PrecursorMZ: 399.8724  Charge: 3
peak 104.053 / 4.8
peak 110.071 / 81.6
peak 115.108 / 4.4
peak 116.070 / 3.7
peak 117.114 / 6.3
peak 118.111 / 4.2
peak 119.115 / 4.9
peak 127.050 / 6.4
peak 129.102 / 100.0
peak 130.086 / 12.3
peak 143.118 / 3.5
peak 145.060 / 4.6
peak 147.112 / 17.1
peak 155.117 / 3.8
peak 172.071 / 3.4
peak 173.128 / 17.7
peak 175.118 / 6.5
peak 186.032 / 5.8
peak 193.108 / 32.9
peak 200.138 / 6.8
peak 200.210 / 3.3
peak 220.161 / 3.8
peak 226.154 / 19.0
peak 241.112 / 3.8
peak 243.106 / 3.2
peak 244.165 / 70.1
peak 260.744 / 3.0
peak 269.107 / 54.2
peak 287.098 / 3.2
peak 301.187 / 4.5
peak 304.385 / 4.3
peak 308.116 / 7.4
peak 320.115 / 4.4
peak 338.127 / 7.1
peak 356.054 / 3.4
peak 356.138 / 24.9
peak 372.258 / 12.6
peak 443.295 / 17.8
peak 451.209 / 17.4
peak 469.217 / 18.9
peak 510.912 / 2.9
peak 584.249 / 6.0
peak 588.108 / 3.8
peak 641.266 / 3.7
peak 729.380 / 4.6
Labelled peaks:
m/z 147.11: y1
m/z 244.17: y2
m/z 372.26: y3
m/z 443.30: y4
m/z 729.38: y7
m/z 269.11: b2
m/z 356.14: b3
m/z 469.22: b4
m/z 584.25: b5
m/z 641.27: b6
m/z 129.10: y1-H2O
m/z 130.09: y1-NH3
m/z 226.15: y2-H2O
m/z 338.13: b3-H2O
m/z 451.21: b4-H2O
m/z 241.11: a2
m/z 172.07: int GN
m/z 200.14: int AK
m/z 243.11: int GNA
m/z 287.10: int DGN
m/z 104.05: imm(M)
m/z 110.07: imm(H)
Putative peptide: HMSIDGNAKPK (very high)
Elemental formula: C50H84N16O16S; Calculated monoisotopic mass: 1196.5972 Da; Share of listed intensity explained: 77%; Bonds covered: 9 of 10; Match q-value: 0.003; Peptide ends: one end was not made by the enzyme

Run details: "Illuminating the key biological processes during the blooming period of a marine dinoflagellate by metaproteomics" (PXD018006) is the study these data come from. Sample from Prorocentrum donghaiense. Recorded for this sample: material: cells (field phytoplankton); setting: coastal sea, dinoflagellate bloom area; extract: tryptic peptides, high-pH reversed-phase fraction. The protease used was trypsin. Instrument = Q Exactive HF; fragmentation = HCD.